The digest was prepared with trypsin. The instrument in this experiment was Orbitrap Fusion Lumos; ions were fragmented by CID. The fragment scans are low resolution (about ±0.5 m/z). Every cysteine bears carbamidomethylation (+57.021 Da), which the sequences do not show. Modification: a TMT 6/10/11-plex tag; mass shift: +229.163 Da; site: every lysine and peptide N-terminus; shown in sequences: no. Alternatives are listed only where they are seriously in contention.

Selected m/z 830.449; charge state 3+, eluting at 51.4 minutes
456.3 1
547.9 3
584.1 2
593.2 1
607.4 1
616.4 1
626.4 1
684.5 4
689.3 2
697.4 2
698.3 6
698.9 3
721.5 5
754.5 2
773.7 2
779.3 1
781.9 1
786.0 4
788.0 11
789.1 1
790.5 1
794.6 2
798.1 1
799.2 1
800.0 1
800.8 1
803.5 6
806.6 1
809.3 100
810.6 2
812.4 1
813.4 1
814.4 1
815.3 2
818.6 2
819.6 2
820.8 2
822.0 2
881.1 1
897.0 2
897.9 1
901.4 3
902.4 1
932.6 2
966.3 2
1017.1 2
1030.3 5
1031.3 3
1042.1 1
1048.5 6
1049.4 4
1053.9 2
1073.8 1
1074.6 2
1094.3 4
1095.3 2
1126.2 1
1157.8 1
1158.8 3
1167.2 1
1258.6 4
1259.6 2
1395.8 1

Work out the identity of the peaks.
689.3: b11-H2O(2+), 697.4: b5, 698.3: b11(2+), 721.5: y12(2+), 754.5: b6, 820.8: b13(2+), 897.0: y15(2+), 901.4: b7, 902.4: b7 M+1, 1048.5: b8, 1049.4: b8 M+1, 1094.3: y9, 1095.3: y9 M+1, 1258.6: b10, 1259.6: b10 M+1

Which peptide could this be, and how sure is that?
LLGLAGFFPLHPM(ox)M(ox)ITNAER
Confidence: 99%

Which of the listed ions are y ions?
y9, y12 and y15.